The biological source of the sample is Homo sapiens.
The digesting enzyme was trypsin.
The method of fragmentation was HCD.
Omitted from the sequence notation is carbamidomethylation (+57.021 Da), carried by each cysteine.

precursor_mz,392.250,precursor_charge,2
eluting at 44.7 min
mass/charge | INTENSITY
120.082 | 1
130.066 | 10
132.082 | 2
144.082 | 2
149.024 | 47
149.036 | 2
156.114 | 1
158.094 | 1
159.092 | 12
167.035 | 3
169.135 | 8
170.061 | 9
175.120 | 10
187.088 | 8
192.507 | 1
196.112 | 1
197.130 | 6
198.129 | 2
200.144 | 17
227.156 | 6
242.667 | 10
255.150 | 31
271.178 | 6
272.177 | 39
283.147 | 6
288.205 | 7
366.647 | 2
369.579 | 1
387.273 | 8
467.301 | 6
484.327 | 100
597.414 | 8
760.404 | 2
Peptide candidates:
1. WLPVLR [0.99]
Intensity explained: 59%
Bond coverage: 5 of 5
Marked peaks: 158.094 is y1-NH3; 159.092 is immonium W; 169.135 is internal PV-CO; 175.120 is y1; 197.130 is internal PV; 242.667 is y4²⁺; 271.178 is y2-NH3; 272.177 is a2; 288.205 is y2; 387.273 is y3; 467.301 is y4-NH3; 484.327 is y4; 597.414 is y5